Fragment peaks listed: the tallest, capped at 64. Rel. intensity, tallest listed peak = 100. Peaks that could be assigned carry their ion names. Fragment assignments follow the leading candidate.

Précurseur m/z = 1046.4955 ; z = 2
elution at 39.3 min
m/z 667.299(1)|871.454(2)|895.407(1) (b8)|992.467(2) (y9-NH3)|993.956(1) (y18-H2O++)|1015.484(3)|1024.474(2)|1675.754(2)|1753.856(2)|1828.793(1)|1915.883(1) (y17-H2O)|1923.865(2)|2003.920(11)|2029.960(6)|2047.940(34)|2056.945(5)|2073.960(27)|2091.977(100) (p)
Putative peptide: SAELNKEVSTNTAM[+15.9949]IQTSK, carrying an aluminium ion in place of three protons (+23.958 Da) at an undetermined site [possible]
Measured neutral mass: 2090.976 Da

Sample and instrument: organism=Homo sapiens. Sample details: material: esophageal biopsy. Digestion was done with trypsin. Tandem mass spectra were obtained on timsTOF Pro 2.